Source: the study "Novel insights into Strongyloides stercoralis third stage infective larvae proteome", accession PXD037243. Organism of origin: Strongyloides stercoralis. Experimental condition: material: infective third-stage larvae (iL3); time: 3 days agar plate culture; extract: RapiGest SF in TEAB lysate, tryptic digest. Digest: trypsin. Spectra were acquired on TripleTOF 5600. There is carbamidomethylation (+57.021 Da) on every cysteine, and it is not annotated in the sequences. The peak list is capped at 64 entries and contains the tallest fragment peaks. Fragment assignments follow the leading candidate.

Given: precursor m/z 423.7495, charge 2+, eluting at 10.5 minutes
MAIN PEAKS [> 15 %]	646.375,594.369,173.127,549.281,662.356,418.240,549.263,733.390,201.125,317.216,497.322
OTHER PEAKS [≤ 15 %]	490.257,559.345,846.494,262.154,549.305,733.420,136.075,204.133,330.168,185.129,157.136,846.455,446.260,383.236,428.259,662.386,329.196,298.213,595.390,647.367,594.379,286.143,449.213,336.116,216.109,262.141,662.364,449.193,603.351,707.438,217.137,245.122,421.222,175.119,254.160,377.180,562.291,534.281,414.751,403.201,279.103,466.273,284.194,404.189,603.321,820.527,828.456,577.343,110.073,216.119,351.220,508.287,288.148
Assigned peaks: y1 at 175.119, y2 at 262.154, y4 at 418.240, y5 at 549.281, y6 at 662.364, y7 at 733.390, b2 at 185.129, b3 at 298.213, y2-NH3 at 245.122, a2 at 157.136
Peptide candidates: {"LAIMGVSR": "very high, 99%"}
Elemental formula: C36H67N11O10S
Theoretical neutral mass: 845.4793 Da
Share of listed intensity explained: 20%
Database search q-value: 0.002
Protein match: PKS_ER domain-containing protein (A0A0K0E664)
Position in protein: 296-303
Stretches of unproven order: G5-V6